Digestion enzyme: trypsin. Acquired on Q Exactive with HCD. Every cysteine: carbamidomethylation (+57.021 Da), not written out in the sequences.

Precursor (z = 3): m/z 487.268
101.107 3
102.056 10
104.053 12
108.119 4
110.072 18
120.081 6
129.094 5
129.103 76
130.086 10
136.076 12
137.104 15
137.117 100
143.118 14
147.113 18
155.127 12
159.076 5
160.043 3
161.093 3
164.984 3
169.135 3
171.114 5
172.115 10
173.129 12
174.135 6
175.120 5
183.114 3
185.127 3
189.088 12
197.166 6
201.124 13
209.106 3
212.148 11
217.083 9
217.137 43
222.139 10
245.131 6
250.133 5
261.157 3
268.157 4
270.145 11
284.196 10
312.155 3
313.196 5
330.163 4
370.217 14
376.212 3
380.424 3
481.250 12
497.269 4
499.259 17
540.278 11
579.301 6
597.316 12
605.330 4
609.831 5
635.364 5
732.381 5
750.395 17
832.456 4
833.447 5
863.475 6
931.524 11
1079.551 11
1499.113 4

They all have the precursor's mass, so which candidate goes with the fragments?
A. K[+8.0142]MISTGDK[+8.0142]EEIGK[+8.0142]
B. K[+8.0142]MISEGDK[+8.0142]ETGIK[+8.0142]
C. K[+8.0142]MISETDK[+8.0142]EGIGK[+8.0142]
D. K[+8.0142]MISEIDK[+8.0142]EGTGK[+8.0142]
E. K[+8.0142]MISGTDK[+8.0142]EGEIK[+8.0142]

Answer: D

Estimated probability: 99%
Peak identities: 155.127 y1 | 212.148 y2 | 313.196 y3 | 370.217 y4 | 499.259 y5 | 250.133 y5²⁺ | 635.364 y6 | 750.395 y7 | 863.475 y8 | 1079.551 y10 | 540.278 y10²⁺ | 268.157 b2 | 597.316 b5 | 137.117 y1-H2O | 481.250 y5-H2O | 732.381 y7-H2O | 579.301 b5-H2O | 312.155 int(ISE-H2O) | 330.163 int(ISE) | 102.056 Imm-E | 104.053 Imm-M